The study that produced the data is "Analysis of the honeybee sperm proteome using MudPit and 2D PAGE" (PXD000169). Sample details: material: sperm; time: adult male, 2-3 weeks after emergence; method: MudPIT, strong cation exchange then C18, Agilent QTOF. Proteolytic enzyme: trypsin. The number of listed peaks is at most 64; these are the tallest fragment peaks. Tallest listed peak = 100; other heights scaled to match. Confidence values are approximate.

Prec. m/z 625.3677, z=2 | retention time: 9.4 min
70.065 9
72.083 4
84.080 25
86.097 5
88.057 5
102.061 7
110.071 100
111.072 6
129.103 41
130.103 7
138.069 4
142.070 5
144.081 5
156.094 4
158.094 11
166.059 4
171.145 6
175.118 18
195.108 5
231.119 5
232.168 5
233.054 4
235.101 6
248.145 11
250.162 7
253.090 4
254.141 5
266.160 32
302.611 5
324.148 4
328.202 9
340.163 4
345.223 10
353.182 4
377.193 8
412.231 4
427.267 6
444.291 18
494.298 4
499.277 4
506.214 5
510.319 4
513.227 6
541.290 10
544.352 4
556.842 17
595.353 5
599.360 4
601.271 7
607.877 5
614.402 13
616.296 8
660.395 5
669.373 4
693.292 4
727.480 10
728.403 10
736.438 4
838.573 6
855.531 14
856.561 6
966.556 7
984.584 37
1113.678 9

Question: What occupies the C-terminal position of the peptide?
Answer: Residue: arginine (R).

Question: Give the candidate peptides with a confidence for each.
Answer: HKEQLAVVIGR (prob. 99%)

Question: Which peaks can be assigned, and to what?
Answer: {"84.080": "imm. K-NH3", "86.097": "imm. L/I", "110.071": "imm. H", "111.072": "imm. H+i", "158.094": "y1-NH3", "175.118": "y1", "266.160": "b2", "328.202": "y3-NH3", "345.223": "y3", "377.193": "b3-H2O", "427.267": "y4-NH3", "444.291": "y4", "556.842": "y10(2+)", "614.402": "y6", "727.480": "y7", "855.531": "y8", "984.584": "y9"}

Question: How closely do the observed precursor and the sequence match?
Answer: Calc. m/z 625.3724, error -7.5 ppm.

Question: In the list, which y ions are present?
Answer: y1, y3, y4, y6, y7, y8, y9 and y10.

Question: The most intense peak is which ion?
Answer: mz=110.071; ion=imm. H; description=the immonium ion of histidine

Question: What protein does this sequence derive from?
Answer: MICOS complex subunit MIC60 (408548, A0A7M7LQI1), residues 515 to 525.